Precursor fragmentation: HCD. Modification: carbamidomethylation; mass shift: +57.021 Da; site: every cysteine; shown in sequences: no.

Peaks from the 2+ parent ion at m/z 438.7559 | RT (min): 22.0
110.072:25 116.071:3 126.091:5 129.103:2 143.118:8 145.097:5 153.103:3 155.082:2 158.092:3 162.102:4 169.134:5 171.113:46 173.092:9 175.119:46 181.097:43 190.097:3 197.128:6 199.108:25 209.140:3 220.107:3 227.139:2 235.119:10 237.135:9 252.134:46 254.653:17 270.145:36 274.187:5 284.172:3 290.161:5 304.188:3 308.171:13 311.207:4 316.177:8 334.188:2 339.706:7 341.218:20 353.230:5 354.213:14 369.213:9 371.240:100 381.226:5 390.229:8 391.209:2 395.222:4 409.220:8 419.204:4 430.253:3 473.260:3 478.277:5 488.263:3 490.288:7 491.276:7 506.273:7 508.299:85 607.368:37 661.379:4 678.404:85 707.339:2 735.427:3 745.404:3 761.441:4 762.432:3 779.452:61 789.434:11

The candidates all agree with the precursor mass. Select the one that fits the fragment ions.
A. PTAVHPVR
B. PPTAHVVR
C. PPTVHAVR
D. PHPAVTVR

Candidate A.

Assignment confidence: 0.99
Matched peaks: 110.072 -> imm H; 145.097 -> int(TA-28); 155.082 -> int(TA-18); 158.092 -> y1-17; 169.134 -> int(PV-28); 171.113 -> a2; 173.092 -> int(TA); 175.119 -> y1; 181.097 -> b2-18; 197.128 -> int(PV); 199.108 -> b2; 209.140 -> int(VH-28); 235.119 -> int(HP); 237.135 -> int(VH); 252.134 -> b3-18; 254.653 -> y4(2+); 270.145 -> b3; 274.187 -> y2; 304.188 -> y5(2+); 308.171 -> int(AVH); 334.188 -> int(VHP); 339.706 -> y6(2+); 341.218 -> a4; 353.230 -> y3-18; 354.213 -> y3-17; 369.213 -> b4; 371.240 -> y3; 381.226 -> y7-18(2+); 390.229 -> y7(2+); 409.220 -> int(TAVH); 478.277 -> a5; 488.263 -> b5-18; 490.288 -> y4-18; 491.276 -> y4-17; 506.273 -> b5; 508.299 -> y4; 607.368 -> y5; 661.379 -> y6-17; 678.404 -> y6; 761.441 -> y7-18; 762.432 -> y7-17; 779.452 -> y7